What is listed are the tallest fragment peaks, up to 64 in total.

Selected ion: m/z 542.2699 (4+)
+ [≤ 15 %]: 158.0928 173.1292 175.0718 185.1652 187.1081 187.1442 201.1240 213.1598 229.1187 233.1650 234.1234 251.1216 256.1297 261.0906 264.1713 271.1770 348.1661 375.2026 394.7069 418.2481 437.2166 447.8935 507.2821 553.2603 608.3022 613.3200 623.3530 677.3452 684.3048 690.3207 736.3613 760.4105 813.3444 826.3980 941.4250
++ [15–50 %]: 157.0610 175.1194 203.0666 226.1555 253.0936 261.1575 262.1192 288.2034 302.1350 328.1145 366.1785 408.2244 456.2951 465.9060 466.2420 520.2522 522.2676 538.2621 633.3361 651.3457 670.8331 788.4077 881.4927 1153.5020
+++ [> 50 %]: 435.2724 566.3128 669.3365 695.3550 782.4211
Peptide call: HDLATLHPKPDDMEMFIR
ID confidence: confident, 99%
Next best: n/a
Modifications: none; Elemental formula: C95H148N26O28S2; Theoretical neutral mass: 2165.0398 Da; Precursor mass error: +4.9 ppm; Bond coverage: 14 of 17; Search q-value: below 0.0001; Stretches of unproven order: H1-D2, P8-K9, P10-D11
Explained peaks: y1-NH3 (158.0928); y1 (175.1194); internal DL-CO (201.1240); internal PK (226.1555); internal DL (229.1187); b2 (253.0936); internal ME (261.0906); y2-NH3 (271.1770); y2 (288.2034); internal PDD (328.1145); b3-H2O (348.1661); b3 (366.1785); b7++ (394.7069); y3-NH3 (418.2481); y3 (435.2724); b4 (437.2166); b9++ (507.2821); b5-H2O (520.2522); b5 (538.2621); internal PKPDD (553.2603); y4 (566.3128); b11++ (613.3200); a6 (623.3530); b6-H2O (633.3361); b6 (651.3457); b12++ (670.8331); y5-H2O (677.3452); internal PKPDDM (684.3048); y5 (695.3550); b13++ (736.3613); a7 (760.4105); b7 (788.4077); y6 (826.3980); y7 (941.4250); y9 (1153.5020)

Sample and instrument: Digest: trypsin. Fragmentation type: HCD.